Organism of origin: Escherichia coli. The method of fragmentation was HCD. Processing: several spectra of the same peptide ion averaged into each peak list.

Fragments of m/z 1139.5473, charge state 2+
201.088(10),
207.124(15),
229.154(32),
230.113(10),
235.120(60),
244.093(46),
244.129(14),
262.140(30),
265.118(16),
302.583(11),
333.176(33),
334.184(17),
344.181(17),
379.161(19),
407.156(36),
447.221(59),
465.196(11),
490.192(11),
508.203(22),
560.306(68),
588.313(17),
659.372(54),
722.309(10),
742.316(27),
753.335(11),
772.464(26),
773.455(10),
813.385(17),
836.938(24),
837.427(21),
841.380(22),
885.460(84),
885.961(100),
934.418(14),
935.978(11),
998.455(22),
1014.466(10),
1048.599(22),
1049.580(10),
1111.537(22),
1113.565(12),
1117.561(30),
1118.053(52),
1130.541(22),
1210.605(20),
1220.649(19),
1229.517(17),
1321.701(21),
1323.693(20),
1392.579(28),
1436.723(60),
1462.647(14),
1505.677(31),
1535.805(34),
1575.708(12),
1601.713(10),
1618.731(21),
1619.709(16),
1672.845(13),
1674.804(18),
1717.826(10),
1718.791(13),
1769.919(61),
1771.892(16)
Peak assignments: {"207.12": "int. PH-CO", "235.12": "int. PH", "244.13": "y2-H2O", "262.14": "y2", "265.12": "int. YT", "333.18": "y3", "334.18": "int. PHV", "447.22": "y4", "560.31": "y5", "659.37": "y6", "772.46": "y7", "773.46": "y7 isotope", "836.94": "y15++", "837.43": "y15++ isotope", "885.46": "y16++", "885.96": "y16++ isotope", "935.98": "y17++", "1048.60": "y9", "1130.54": "precursor-H2O++", "1220.65": "y11", "1321.70": "y12", "1436.72": "y13", "1535.81": "y14", "1601.71": "b14-H2O", "1619.71": "b14", "1672.85": "y15", "1718.79": "b15", "1769.92": "y16"}
Top candidate: AE[Carboxy]YTPHVDTGDYIIVLNADK
Posterior probability: 99%
Chemical formula: C101H152N24O36
Calculated mass: 2277.0801 Da
Order not fixed by the main ion series: A1-Y3, G10-D11, Y12-I13, D19-K20